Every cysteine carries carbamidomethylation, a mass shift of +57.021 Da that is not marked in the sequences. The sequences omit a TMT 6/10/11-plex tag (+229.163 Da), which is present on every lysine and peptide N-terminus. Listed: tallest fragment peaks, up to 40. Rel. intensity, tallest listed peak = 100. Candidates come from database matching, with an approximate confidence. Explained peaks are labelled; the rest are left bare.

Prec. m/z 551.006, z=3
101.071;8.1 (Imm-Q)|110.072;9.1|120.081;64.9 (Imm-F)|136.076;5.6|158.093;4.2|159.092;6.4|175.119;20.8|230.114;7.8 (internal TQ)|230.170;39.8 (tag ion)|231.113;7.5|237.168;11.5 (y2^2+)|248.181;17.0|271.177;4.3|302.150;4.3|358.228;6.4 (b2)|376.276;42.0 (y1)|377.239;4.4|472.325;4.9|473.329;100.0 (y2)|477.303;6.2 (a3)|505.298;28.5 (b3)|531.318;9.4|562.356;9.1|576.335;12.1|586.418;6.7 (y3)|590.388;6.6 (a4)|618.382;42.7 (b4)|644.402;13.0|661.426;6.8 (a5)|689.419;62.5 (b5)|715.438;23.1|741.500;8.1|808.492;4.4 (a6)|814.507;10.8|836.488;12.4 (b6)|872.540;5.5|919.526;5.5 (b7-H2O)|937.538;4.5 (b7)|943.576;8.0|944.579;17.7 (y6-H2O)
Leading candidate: AGFLAFTQLPK
Estimated probability: 0.99
Not ruled out: none found
Calculated mass: 1649.9911 Da
Backbone bonds with an ion: 9 of 10
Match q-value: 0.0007
Protein's organism: Homo sapiens
Precursor neutral mass: 1649.996 Da
Order not shown by the fragments: A1-G2

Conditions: Derived from Homo sapiens. Recorded for this sample: run type: fraction series; material: synovial tissue; mixed groups: rheumatoid arthritis pools and osteoarthritis pools; extract: high pH reversed-phase peptide fraction. The digestion used trypsin. The spectra come from Q Exactive, and fragmentation was by HCD.